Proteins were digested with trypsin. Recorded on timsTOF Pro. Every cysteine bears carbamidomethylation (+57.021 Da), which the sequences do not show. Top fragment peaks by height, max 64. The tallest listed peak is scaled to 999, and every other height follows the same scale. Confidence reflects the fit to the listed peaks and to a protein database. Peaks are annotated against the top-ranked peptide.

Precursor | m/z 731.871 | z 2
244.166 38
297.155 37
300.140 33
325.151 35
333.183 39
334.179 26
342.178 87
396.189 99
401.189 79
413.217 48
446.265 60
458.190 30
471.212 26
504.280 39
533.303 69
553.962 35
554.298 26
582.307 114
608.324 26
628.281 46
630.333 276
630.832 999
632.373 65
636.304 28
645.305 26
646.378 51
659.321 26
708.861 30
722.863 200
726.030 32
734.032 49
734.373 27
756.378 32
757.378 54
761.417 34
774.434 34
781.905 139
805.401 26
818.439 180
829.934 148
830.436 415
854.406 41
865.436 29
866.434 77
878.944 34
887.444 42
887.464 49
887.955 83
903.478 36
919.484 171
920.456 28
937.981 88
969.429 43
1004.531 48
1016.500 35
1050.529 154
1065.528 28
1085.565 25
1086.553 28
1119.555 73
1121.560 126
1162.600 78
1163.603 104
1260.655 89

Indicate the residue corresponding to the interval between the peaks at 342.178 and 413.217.
Difference 71.039, in line with alanine (A) (residue mass 71.037).

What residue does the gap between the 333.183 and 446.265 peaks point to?
The residue matching the gap of 113.082 is leucine or isoleucine (L/I), residue mass 113.084.

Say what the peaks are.
- 333.18: y3+
- 446.27: y4+
- 533.30: y5+
- 632.37: y6+
- 761.42: y7+
- 818.44: y8+
- 919.48: y9+
- 1050.53: y10+
- 1121.56: y11+
- 342.18: b3+
- 413.22: b4+
- 645.31: b6+
- 659.32: y13-NH3++
- 325.15: b3-NH3+
- 396.19: b4-NH3+
- 628.28: b6-NH3+
- 722.86: prec-H2O++

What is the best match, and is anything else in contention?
{"QNVAMTGEVSLTGR": "confident, 99%"}

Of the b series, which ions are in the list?
b3, b4 and b6.

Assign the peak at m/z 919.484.
For m/z 919.484, the assignment is y9+: the last 9 residues (TGEVSLTGR), charge 1+.

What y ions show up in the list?
y3, y4, y5, y6, y7, y8, y9, y10 and y11.